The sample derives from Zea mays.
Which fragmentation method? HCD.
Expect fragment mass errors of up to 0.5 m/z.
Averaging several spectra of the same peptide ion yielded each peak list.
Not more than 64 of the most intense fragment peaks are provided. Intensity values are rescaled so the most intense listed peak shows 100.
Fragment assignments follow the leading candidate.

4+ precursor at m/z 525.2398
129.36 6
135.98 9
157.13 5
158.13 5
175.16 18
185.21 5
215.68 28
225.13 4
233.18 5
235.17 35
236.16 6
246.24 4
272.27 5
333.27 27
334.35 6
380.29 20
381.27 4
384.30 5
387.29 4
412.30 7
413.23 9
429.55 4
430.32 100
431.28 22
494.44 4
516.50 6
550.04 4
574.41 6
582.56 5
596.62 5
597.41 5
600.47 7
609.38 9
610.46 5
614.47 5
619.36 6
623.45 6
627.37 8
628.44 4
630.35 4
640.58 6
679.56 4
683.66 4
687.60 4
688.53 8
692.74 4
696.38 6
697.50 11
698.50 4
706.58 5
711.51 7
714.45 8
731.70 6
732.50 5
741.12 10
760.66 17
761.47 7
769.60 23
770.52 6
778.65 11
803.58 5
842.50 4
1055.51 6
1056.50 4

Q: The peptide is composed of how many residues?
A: Residue count: 20.

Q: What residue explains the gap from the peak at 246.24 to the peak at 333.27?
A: The gap amounts to 87.03; the matching residue is serine (S) at residue mass 87.03.

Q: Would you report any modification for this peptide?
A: No, nothing to report.

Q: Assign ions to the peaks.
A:
m/z 175.16: y1 +R
m/z 246.24: y2 +A
m/z 333.27: y3 +S
m/z 430.32: y4 +P
m/z 215.68: y4²⁺
m/z 272.27: y5²⁺ +L
m/z 600.47: y6 +G
m/z 687.60: y7 +S
m/z 235.17: b2 +HP
m/z 627.37: b6
m/z 714.45: b7 +S
m/z 778.65: b15²⁺
m/z 412.30: y4-H2O
m/z 413.23: y4-NH3
m/z 380.29: b3-H2O
m/z 609.38: b6-H2O
m/z 696.38: b7-H2O
m/z 1055.51: b10-H2O
m/z 697.50: b13-H2O²⁺
m/z 741.12: b14-H2O²⁺
m/z 769.60: b15-H2O²⁺
m/z 135.98: immonium Y
m/z 381.27: b3-H2O iso1
m/z 431.28: y4 iso1
m/z 610.46: b6-H2O iso1
m/z 628.44: b6 iso1
m/z 1056.50: b10-H2O iso1

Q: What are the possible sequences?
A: HPYGGDSPFDHSNSGLPSAR (confidence 0.99)

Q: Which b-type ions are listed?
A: b2, b6, b7 and b15.